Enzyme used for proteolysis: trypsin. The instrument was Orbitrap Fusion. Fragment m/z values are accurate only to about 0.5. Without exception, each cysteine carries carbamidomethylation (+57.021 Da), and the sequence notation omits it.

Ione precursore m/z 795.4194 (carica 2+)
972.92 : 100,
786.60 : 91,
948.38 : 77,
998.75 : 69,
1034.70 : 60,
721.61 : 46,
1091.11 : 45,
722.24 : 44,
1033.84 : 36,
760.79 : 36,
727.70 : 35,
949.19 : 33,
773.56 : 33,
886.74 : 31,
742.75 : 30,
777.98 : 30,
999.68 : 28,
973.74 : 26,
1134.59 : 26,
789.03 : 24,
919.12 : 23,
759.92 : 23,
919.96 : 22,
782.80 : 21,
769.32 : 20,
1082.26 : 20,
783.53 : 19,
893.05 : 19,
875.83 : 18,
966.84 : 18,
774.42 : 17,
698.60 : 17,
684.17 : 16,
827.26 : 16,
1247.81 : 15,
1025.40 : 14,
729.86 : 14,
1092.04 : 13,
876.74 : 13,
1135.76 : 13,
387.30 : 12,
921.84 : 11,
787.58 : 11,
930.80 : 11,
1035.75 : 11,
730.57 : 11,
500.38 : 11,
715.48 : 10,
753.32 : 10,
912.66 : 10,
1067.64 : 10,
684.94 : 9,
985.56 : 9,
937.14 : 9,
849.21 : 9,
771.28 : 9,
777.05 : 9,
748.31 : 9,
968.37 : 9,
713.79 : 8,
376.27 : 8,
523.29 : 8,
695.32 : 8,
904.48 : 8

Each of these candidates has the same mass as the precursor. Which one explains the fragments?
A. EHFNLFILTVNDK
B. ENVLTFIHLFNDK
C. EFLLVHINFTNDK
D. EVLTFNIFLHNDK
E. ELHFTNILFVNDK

ENVLTFIHLFNDK, candidate B. Per candidate, the matched b and y ions number 4 for A, 11 for B, 4 for C, 7 for D and 5 for E.

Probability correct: 99%
What each peak is: 786.60 -> p-H2O^2, 1033.84 -> y(8), 773.56 -> y(6), 886.74 -> y(7), 1134.59 -> y(9), 774.42 -> y(6) M+1, 1247.81 -> y(10), 1135.76 -> y(9) M+1, 1067.64 -> b(9), 376.27 -> y(3), 523.29 -> y(4)